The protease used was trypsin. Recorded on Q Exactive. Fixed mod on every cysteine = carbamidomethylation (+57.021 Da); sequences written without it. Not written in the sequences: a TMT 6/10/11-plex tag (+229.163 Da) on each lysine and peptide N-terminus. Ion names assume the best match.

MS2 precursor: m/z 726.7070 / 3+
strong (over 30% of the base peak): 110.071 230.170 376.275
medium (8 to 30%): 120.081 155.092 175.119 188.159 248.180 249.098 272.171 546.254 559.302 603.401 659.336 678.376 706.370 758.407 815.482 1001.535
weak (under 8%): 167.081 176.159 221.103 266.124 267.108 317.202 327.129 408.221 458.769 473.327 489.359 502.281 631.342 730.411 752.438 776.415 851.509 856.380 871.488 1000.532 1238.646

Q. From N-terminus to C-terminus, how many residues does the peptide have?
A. Peptide length = 14 residues.

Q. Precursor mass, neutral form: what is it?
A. The calculation (m/z − 1.00728) × 3 returns 2177.099 Da.

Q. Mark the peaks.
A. 376.275 [y1 +K], 489.359 [y2 +I], 603.401 [y3 +N], 815.482 [y5 +PD], 317.202 [b1 +S], 856.380 [b5], 546.254 [b3-H3PO4], 659.336 [b4-H3PO4], 758.407 [b5-H3PO4], 871.488 [b6-H3PO4], 1000.532 [b7-H3PO4], 249.098 [int EH-H2O], 266.124 [int HQ], 267.108 [int EH], 327.129 [int PDN], 110.071 [imm H], 230.170 [intact tag]

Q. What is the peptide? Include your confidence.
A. SCS[Phospho]LVLEHQPDNIK (98%)

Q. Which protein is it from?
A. Peptidyl-prolyl cis-trans isomerase FKBP8 (FKBP8, Q14318), residues 294 to 307.

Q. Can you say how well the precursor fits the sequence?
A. Error in ppm: +1.6 (calculated m/z 726.7059).